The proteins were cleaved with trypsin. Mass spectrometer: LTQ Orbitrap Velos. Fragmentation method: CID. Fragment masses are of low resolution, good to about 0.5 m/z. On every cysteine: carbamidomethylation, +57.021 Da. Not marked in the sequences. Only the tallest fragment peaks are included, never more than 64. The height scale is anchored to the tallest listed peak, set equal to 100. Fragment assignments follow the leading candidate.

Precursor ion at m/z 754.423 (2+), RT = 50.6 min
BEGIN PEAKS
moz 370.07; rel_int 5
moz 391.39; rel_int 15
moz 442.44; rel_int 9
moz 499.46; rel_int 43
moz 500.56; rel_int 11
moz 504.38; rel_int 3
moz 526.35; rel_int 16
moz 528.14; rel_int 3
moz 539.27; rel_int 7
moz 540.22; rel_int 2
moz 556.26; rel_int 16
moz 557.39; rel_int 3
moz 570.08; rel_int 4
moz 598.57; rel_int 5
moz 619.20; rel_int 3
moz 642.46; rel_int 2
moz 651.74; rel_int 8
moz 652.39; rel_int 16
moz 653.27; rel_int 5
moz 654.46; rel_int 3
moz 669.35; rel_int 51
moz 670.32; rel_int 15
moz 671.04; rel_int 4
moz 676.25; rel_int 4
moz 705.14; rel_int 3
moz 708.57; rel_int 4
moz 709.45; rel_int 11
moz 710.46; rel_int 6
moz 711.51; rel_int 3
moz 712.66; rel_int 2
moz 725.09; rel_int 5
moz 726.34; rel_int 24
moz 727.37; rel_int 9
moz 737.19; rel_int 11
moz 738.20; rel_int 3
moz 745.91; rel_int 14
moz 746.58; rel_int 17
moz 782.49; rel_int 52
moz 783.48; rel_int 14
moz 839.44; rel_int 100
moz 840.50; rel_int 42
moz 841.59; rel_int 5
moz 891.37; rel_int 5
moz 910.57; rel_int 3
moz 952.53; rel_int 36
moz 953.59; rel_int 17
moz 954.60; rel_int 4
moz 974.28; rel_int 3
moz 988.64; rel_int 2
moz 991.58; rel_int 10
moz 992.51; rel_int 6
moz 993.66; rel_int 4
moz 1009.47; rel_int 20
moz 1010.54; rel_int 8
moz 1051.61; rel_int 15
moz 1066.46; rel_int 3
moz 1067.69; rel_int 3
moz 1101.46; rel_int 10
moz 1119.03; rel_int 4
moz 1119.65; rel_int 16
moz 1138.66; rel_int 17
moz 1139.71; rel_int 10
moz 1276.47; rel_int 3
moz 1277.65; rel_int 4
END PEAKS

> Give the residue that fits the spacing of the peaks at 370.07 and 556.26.
Between the peaks lies a gap of 186.19, matching tryptophan (W), for which the residue mass is 186.08.

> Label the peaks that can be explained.
442.44 → y4
499.46 → y5
782.49 → y8
839.44 → y9
952.53 → y10
1138.66 → y11
370.07 → b4
556.26 → b5
669.35 → b6
726.34 → b7
910.57 → b9
1009.47 → b10
1066.46 → b11
539.27 → b5-NH3
652.39 → b6-NH3
991.58 → b10-H2O
500.56 → y5 iso1
540.22 → b5-NH3 iso1
557.39 → b5 iso1
653.27 → b6-NH3 iso1
670.32 → b6 iso1
727.37 → b7 iso1
783.48 → y8 iso1
840.50 → y9 iso1
953.59 → y10 iso1
1010.54 → b10 iso1
1139.71 → y11 iso1

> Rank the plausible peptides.
GVNVWLGPSVGPLGR
ID confidence: 99%

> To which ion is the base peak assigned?
The ion y9 gives the peak at m/z 839.44; it corresponds to the last 9 residues (GPSVGPLGR), charge 1+.